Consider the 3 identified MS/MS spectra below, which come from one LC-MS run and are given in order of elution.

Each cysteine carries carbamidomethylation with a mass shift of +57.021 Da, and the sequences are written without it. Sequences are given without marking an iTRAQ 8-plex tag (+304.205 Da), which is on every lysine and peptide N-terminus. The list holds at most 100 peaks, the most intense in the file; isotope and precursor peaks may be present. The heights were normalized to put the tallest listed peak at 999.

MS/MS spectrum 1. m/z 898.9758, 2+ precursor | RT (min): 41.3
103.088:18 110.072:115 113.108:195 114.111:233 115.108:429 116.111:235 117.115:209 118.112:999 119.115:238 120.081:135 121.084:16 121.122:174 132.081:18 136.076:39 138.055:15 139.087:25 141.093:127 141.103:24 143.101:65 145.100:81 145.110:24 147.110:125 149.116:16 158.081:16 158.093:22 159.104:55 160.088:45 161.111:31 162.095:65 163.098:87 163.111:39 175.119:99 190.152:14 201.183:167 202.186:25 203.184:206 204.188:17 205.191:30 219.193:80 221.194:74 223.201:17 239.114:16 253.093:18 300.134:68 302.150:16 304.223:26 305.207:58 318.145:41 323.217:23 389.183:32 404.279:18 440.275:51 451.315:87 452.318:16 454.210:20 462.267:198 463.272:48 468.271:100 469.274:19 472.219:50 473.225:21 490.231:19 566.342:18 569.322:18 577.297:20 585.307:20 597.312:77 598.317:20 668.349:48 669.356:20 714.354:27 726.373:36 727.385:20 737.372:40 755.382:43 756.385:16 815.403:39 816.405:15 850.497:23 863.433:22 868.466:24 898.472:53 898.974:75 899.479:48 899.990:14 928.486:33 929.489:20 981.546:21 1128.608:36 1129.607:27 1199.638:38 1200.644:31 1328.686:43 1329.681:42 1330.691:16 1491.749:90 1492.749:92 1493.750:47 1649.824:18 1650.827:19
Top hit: YEASILTHDSSIR as its M+1 isotope (0.99)
Peak identities:
  110.072 imm. H
  113.108 reporter ion
  114.111 reporter ion
  115.108 reporter ion
  116.111 reporter ion
  117.115 reporter ion
  118.112 reporter ion
  119.115 reporter ion
  121.122 reporter ion
  136.076 imm. Y
  158.093 y1-17
  175.119 y1
  440.275 a1
  462.267 y4
  463.272 y4 isotope
  468.271 b1
  469.274 b1 isotope
  569.322 a2
  577.297 y5
  597.312 b2
  598.317 b2 isotope
  668.349 b3
  669.356 b3 isotope
  714.354 y6
  737.372 b4-18
  755.382 b4
  756.385 b4 isotope
  815.403 y7
  816.405 y7 isotope
  868.466 b5
  898.472 parent(2+)
  898.974 parent(2+) isotope
  899.479 parent(2+) 2nd isotope
  928.486 y8
  929.489 y8 isotope
  981.546 b6
  1128.608 y10
  1129.607 y10 isotope
  1199.638 y11
  1200.644 y11 isotope
  1328.686 y12
  1329.681 y12 isotope
  1330.691 y12 2nd isotope

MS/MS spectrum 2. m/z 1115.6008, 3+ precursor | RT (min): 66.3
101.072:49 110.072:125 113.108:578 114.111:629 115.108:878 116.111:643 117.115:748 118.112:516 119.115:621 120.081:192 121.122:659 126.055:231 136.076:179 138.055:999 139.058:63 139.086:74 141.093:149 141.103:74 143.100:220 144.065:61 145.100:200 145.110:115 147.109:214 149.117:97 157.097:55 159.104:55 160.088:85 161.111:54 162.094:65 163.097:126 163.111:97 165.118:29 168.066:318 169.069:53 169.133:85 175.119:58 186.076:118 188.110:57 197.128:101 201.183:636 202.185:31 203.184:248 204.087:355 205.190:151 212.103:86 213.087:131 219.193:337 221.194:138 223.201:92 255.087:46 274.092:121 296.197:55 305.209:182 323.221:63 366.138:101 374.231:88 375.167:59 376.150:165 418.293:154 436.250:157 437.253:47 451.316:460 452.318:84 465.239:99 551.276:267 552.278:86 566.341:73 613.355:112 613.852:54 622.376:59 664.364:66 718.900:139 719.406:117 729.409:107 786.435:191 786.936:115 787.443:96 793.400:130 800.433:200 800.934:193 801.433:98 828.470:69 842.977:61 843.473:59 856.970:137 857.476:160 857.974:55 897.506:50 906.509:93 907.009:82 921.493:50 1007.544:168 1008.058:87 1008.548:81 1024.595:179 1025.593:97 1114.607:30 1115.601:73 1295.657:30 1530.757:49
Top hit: MDLEKPNYIVPDYMPVVYDK as its M+3 isotope (0.99)
Peak identities:
  113.108 reporter ion
  114.111 reporter ion
  115.108 reporter ion
  116.111 reporter ion
  117.115 reporter ion
  118.112 reporter ion
  119.115 reporter ion
  121.122 reporter ion
  136.076 imm. Y
  296.197 int PVV
  305.209 cleaved tag
  375.167 int PNY
  376.150 int PDY
  436.250 b1
  437.253 b1 isotope
  451.316 y1
  452.318 y1 isotope
  551.276 b2
  552.278 b2 isotope
  566.341 y2
  613.355 b5(2+)
  613.852 b5(2+) isotope
  664.364 b3
  718.900 b7(2+)
  719.406 b7(2+) isotope
  729.409 y3
  793.400 b4
  800.433 b8(2+)
  800.934 b8(2+) isotope
  801.433 b8(2+) 2nd isotope
  828.470 y4
  856.970 b9(2+)
  857.476 b9(2+) isotope
  857.974 b9(2+) 2nd isotope
  897.506 b10-18(2+)
  906.509 b10(2+)
  907.009 b10(2+) isotope
  1024.595 y6
  1025.593 y6 isotope
  1530.757 y10

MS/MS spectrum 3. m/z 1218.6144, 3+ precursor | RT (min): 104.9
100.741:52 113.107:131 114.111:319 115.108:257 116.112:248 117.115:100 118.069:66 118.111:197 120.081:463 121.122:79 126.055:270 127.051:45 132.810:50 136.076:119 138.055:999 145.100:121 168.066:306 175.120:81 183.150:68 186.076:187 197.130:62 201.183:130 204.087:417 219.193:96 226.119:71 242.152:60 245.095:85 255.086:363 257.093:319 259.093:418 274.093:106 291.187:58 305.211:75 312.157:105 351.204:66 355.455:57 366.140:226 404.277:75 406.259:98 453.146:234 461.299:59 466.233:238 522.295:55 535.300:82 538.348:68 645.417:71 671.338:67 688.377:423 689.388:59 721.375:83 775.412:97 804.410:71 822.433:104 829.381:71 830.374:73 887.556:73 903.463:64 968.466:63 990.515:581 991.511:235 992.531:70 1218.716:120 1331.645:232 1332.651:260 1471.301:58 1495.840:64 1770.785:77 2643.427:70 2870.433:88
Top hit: TEWTPAPGPVDAYEIQFIPTTEGASPPFTAR as its M+3 isotope (0.85)
Peak identities:
  113.107 reporter ion
  114.111 reporter ion
  115.108 reporter ion
  116.112 reporter ion
  117.115 reporter ion
  118.111 reporter ion
  121.122 reporter ion
  136.076 imm. Y
  175.120 y1
  226.119 int APG
  305.211 cleaved tag
  312.157 int PVD
  351.204 int PGPV
  406.259 b1
  535.300 b2
  671.338 y6-17
  688.377 y6
  721.375 b3
  775.412 y7
  804.410 b4-18
  822.433 b4
  903.463 y9
  990.515 b6
  991.511 b6 isotope
  1331.645 y13
  1332.651 y13 isotope

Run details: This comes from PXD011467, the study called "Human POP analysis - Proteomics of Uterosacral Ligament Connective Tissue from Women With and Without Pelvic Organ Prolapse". Species of origin: Homo sapiens. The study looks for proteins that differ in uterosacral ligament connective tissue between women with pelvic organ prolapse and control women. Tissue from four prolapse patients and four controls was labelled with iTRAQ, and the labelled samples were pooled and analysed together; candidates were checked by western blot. Sample conditions: material: uterosacral ligament connective tissue. For digestion, trypsin was used. Instrument of acquisition: Q Exactive.